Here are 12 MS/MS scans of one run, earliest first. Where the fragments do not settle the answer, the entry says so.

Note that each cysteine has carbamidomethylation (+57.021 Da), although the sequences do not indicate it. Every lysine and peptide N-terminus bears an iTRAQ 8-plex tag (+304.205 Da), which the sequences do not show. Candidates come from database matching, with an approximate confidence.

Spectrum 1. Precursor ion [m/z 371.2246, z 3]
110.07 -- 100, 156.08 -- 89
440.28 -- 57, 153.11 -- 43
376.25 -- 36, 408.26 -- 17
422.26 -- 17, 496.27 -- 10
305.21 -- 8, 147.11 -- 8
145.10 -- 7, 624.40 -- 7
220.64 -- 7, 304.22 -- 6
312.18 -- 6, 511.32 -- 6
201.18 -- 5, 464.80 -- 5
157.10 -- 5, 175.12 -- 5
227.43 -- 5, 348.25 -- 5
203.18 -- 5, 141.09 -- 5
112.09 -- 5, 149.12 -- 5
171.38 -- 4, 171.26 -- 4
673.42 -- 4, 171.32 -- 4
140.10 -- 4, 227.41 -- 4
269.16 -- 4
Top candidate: not identified
Measured neutral mass: 1110.652 Da

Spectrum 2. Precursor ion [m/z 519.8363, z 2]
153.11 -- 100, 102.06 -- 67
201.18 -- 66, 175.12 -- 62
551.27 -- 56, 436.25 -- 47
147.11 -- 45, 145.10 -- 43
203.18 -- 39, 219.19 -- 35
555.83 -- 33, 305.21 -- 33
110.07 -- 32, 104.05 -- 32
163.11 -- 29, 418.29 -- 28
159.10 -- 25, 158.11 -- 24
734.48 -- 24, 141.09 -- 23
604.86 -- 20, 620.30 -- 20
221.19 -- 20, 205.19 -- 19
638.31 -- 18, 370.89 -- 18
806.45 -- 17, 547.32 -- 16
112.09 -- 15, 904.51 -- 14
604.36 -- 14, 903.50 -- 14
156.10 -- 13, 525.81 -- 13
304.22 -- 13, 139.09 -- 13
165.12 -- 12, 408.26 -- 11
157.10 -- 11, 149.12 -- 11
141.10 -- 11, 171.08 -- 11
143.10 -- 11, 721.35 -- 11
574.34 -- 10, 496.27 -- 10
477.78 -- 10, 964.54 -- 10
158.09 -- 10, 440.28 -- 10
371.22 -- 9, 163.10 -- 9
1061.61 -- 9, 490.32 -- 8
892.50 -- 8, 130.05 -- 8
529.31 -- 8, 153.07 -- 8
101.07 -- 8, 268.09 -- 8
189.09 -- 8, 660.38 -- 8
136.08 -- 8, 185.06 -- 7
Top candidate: unknown
Measured neutral mass: 1037.658 Da

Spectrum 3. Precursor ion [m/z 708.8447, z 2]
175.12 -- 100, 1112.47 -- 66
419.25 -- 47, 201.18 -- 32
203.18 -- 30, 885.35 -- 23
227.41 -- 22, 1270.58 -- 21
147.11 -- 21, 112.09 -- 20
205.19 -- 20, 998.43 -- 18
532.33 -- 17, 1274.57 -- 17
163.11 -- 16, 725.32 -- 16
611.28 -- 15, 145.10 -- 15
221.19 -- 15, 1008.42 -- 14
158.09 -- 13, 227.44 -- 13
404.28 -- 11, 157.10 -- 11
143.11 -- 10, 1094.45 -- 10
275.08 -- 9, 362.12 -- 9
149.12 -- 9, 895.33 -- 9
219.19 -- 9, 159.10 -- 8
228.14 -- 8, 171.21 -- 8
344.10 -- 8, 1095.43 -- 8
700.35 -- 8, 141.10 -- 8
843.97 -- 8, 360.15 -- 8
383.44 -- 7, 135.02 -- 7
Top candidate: NLCNSFSDR [high, 85%]
Formula: C51[13C]7H93N18[15N]O20S
Calculated mass: 1415.6770 Da
Explained intensity: 41%
Measured neutral mass: 1415.675 Da
Explained peaks: 175.12 = y1, 419.25 = b1, 885.35 = y7, 112.09 = imm R-17, 998.43 = y8, 532.33 = b2, 725.32 = y6, 611.28 = y5, 158.09 = y1-17, 362.12 = int(CNS), 344.10 = int(CNS-18), 700.35 = precursor-17^2, 360.15 = y3-17

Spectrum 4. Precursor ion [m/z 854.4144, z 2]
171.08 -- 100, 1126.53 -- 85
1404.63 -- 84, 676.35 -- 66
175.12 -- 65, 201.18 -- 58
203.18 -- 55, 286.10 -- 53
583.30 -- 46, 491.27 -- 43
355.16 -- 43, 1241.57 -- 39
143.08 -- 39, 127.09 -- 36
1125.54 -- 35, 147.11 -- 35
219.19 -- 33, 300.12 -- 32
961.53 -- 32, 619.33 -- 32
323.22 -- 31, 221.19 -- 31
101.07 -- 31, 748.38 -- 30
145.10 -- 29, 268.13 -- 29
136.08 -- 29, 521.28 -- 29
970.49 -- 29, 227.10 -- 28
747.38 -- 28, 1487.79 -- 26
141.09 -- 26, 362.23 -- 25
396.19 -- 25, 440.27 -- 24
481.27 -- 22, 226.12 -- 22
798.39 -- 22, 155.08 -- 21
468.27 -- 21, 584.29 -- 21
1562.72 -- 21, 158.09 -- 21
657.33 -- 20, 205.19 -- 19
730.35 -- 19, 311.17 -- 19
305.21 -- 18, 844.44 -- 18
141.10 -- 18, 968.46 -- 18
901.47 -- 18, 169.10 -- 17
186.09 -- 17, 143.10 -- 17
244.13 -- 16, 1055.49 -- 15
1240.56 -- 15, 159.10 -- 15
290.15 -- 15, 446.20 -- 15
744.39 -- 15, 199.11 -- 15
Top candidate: YDASGYPEQFAR [high, 90%]
Formula: C70[13C]7H110N19[15N]O24
Calculated mass: 1706.8207 Da
Explained intensity: 19%
Measured neutral mass: 1706.814 Da
Explained peaks: 175.12 = y1, 583.30 = b2, 1125.54 = y10, 101.07 = imm Q, 136.08 = imm Y, 521.28 = y4, 747.38 = y6, 440.27 = a1, 798.39 = b5, 468.27 = b1, 158.09 = y1-17, 730.35 = y6-17, 1240.56 = y11

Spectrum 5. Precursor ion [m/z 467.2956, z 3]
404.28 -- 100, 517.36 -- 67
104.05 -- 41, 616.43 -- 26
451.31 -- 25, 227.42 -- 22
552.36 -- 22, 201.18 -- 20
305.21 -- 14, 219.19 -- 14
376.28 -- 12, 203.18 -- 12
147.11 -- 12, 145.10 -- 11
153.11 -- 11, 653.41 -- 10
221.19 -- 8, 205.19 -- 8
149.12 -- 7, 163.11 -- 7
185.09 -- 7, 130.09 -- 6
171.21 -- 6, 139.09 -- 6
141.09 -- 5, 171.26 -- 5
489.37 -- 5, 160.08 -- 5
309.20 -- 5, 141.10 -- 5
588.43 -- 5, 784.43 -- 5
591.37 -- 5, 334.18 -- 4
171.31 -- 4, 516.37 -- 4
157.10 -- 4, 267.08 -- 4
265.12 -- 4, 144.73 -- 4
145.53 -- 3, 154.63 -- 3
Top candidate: VIVMTTK [high, 90%]
Formula: C49[13C]14H114N14[15N]2O16S
Calculated mass: 1398.8730 Da
Explained intensity: 58%
Measured neutral mass: 1398.865 Da
Explained peaks: 404.28 = b1, 517.36 = b2, 104.05 = imm M, 616.43 = b3, 451.31 = y1, 552.36 = y2, 305.21 = intact tag, 376.28 = a1, 653.41 = y3, 489.37 = a2

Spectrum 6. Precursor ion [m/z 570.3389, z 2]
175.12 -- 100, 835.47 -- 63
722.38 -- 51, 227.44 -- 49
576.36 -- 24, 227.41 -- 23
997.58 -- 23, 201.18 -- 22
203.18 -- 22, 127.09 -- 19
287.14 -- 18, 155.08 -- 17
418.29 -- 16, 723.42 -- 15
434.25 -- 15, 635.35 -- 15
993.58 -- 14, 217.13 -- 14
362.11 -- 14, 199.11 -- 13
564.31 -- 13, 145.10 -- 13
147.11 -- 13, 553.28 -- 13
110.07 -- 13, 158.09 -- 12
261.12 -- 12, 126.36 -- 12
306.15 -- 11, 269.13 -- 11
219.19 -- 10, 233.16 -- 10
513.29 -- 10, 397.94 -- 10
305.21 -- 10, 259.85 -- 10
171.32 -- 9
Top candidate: ISAFIER [moderate, 80%]
Measured neutral mass: 1138.663 Da
Explained peaks: 175.12 = y1, 722.38 = y6, 576.36 = b3, 287.14 = y2-17, 418.29 = b1, 723.42 = b4, 635.35 = y5, 564.31 = y4, 158.09 = y1-17, 305.21 = intact tag

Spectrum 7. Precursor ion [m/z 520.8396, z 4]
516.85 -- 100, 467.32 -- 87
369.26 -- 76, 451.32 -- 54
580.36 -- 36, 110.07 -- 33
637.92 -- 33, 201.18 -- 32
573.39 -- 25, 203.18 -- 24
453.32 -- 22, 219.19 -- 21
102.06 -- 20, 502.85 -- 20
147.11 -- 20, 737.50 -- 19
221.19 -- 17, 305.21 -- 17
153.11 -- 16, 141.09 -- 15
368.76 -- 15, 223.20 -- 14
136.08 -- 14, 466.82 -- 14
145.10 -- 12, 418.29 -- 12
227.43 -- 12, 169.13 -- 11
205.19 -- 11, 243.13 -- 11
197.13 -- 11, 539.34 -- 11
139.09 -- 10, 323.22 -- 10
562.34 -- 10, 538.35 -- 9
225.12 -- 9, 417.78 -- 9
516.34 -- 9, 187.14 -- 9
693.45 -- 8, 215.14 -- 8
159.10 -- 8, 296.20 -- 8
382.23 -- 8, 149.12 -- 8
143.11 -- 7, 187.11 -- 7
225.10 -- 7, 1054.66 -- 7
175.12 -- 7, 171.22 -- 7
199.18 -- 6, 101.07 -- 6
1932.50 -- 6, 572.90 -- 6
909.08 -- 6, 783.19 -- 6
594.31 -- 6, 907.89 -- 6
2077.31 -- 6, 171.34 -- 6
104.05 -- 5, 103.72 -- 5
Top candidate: KPVVIEIIEK [very high, 99%]
Formula: C76[13C]21H170N21[15N]3O24
Calculated mass: 2079.3435 Da
Explained intensity: 52%
Measured neutral mass: 2079.329 Da
Explained peaks: 516.85 = b4^2, 467.32 = b3^2, 369.26 = b1^2, 451.32 = y1, 580.36 = y2, 637.92 = b6^2, 573.39 = b5^2, 102.06 = imm E, 737.50 = b1, 305.21 = intact tag, 169.13 = int(PV-28), 243.13 = int(IE), 197.13 = int(PV), 562.34 = y2-18, 225.12 = int(IE-18), 417.78 = b2^2, 516.34 = precursor-18^4, 215.14 = int(IE-28), 296.20 = int(PVV)

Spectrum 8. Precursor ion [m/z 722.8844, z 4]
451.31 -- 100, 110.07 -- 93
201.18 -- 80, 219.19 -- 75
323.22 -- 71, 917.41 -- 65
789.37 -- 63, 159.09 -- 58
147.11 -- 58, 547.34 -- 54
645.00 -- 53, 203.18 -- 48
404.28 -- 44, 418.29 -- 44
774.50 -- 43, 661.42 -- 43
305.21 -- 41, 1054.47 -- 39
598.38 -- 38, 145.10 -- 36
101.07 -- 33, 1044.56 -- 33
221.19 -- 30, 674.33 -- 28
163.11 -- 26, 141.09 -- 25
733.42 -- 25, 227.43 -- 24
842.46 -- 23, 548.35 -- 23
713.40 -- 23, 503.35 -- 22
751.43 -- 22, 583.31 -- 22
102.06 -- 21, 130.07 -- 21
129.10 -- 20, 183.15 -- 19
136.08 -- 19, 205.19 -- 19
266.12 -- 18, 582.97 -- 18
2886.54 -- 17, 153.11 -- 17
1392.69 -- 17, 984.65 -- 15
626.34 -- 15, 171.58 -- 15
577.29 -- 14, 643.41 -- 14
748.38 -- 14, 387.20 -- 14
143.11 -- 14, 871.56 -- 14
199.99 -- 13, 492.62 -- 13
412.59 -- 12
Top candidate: no reliable match
Measured neutral mass: 2887.508 Da

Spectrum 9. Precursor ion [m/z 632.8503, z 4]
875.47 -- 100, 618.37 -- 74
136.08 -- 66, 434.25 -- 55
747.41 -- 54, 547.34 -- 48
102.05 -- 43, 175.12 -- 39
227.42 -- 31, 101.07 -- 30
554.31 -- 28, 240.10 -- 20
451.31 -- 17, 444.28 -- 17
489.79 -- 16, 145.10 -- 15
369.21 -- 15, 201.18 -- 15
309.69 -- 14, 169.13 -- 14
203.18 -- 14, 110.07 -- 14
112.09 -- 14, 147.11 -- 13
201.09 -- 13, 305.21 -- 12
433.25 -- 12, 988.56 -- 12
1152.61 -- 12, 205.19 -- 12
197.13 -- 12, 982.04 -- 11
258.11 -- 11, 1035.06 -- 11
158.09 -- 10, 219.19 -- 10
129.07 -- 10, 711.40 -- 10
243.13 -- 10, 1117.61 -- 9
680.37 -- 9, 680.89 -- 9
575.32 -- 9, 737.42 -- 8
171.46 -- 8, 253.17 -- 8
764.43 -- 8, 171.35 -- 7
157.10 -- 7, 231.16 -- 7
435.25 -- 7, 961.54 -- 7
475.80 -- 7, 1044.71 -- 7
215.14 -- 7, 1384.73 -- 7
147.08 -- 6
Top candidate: RFEQLELRPVLYNYLDR [high, 90%]
Formula: C109[13C]7H182N31[15N]O31
Calculated mass: 2527.3854 Da
Explained intensity: 31%
Measured neutral mass: 2527.372 Da
Explained peaks: 136.08 = imm Y, 102.05 = imm E, 175.12 = y1, 101.07 = imm Q, 554.31 = b6^2, 489.79 = b5^2, 369.21 = b3^2, 112.09 = imm R-17, 433.25 = b4^2, 1152.61 = y9, 982.04 = b13^2, 158.09 = y1-17, 711.40 = y11^2, 737.42 = b3, 231.16 = b1^2, 961.54 = b5-17

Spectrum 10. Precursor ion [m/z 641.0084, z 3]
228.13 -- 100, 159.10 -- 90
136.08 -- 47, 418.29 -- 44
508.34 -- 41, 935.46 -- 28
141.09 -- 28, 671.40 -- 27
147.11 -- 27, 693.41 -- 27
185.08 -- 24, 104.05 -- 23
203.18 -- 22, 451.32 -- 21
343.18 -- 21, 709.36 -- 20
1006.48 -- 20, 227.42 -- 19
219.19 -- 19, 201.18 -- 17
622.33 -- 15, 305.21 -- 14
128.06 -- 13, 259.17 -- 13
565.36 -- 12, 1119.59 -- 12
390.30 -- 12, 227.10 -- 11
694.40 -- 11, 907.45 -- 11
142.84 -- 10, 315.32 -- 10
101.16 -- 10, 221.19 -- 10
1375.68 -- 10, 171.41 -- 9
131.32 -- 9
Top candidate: WMSPEAIMYGK [very high, 99%]
Formula: C74[13C]14H137N19[15N]2O22S2
Calculated mass: 1920.0099 Da
Explained intensity: 30%
Measured neutral mass: 1920.003 Da
Explained peaks: 136.08 = imm Y, 508.34 = y2, 935.46 = b5, 671.40 = y3, 104.05 = imm M, 451.32 = y1, 709.36 = b3, 1006.48 = b6, 622.33 = b2, 1119.59 = b7

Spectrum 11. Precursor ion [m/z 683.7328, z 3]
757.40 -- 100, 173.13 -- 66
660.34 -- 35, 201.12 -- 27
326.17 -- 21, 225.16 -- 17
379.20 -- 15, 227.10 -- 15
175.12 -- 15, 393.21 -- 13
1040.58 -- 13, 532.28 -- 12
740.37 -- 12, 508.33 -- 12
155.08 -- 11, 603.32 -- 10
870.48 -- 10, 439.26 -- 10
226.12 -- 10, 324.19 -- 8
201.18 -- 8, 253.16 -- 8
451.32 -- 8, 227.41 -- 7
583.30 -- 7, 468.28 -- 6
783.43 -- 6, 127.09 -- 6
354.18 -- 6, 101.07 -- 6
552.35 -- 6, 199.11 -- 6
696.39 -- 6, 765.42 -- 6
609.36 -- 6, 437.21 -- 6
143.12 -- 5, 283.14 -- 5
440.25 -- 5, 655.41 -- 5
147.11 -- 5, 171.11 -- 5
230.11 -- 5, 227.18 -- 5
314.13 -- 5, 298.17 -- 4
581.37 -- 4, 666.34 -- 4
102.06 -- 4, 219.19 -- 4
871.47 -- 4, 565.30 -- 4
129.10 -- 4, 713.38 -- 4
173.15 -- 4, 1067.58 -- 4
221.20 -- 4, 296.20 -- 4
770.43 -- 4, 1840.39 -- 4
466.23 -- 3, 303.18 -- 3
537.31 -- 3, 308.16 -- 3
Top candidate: no peptide assigned
Measured neutral mass: 2048.177 Da

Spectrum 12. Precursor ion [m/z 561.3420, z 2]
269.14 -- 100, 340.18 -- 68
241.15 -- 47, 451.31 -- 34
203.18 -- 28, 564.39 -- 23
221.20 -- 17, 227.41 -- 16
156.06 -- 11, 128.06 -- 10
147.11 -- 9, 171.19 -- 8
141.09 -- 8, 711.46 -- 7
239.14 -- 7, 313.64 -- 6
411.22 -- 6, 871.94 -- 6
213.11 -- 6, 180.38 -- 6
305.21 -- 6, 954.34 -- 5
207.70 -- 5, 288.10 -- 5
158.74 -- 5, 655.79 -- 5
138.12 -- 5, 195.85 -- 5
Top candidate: no peptide assigned
Measured neutral mass: 1120.669 Da

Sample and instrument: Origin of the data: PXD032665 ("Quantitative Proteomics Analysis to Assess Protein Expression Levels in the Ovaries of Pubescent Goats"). The sample material stems from Capra hircus. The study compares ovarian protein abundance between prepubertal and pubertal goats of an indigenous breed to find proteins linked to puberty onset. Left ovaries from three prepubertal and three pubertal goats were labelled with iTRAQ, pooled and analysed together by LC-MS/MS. Recorded for this sample: strain: Anhui white goat; material: ovary; itraq mix: prepubertal and pubertal ovaries. Proteins were proteolysed with trypsin. Source instrument: Q Exactive HF.